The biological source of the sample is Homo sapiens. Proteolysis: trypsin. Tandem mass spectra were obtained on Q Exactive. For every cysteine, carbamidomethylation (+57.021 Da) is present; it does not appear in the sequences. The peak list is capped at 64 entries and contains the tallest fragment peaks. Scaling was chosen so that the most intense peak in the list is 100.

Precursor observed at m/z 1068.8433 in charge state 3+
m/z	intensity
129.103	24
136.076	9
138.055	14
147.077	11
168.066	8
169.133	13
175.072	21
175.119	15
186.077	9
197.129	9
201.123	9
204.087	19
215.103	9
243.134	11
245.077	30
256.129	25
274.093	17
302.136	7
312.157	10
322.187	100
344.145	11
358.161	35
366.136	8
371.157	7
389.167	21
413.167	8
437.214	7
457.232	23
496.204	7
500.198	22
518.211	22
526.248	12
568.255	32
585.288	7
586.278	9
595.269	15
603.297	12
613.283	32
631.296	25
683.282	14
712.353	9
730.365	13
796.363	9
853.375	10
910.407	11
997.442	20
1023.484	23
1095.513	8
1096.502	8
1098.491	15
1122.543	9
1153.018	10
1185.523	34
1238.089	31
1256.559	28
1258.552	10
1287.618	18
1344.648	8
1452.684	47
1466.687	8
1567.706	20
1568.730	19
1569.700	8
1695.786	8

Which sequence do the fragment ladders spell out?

Precursor neutral mass is 3203.508 Da (m/z 1068.8433, charge state 3+).

With water plus a proton (19.018) as the starting point, the y ladder from the C-terminus reads:
y1 175.119: +156.101 = R
y2 322.187: +147.068 = F
y3 437.214: +115.027 = D
y4 568.255: +131.041 = M
y5 683.282: +115.027 = D
y6 796.363: +113.081 = L/I
y7 910.407: +114.044 = N
y8 997.442: +87.035 = S
y9 1098.491: +101.049 = T
y10 1185.523: +87.032 = S
y11 1256.559: +71.036 = A
y13 1452.684: +196.125 = a mass that would fit P + V
y14 1567.706: +115.022 = D
y15 1695.786: +128.080 = K
Last y -> MH+ (whole peptide): 1508.73 = an unread stretch

b ladder from the N-terminus, baseline proton = 1.007:
b2 175.072: +174.065 = possibly S + S
b4 389.167: +214.095 = a mass that would fit D + V
b5 518.211: +129.044 = E
b6 631.296: +113.085 = L/I
b7 730.365: +99.069 = V

Across the two ladders, b 730.365 to the complement of y 1695.786: 779.37 = an unread stretch

These steps get as far as [gap 174.065][gap 214.095]ELV[gap 779.37]KD[gap 196.125]ASTSNLDMDFR, leaving the gaps open. Leu and Ile weigh the same, so both are written L.

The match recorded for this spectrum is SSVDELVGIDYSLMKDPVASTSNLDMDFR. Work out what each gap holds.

- SS: calculated 174.064, observed 174.065
- VD: calculated 214.095, observed 214.095
- GIDYSLM: calculated 779.352, observed 779.37
- PV: calculated 196.121, observed 196.125
Whole peptide: calculated 3203.500 Da, measured 3203.508.

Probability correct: 99%
Ion assignments: immonium Y 136.08, a2+ 147.08, int PV-CO 169.13, b2+ 175.07, y1+ 175.12, int PV 197.13, int SL 201.12, int VD 215.10, int EL 243.13, int DE 245.08, b3-H2O+ 256.13, int SVD 302.14, int DPV 312.16, y2+ 322.19, int VDE 344.15, int DEL 358.16, b4-H2O+ 371.16, b4+ 389.17, y3+ 437.21, int VDEL 457.23, b5-H2O+ 500.20, b5+ 518.21, y4+ 568.26, a6+ 603.30, b6-H2O+ 613.28, b6+ 631.30, y5+ 683.28, b7-H2O+ 712.35, b7+ 730.37, y6+ 796.36, y7+ 910.41, y8+ 997.44, y19++ 1095.51, y9+ 1098.49, y20++ 1153.02, y10+ 1185.52, y22++ 1238.09, y11+ 1256.56, y23++ 1287.62, y13+ 1452.68, y14+ 1567.71, y15+ 1695.79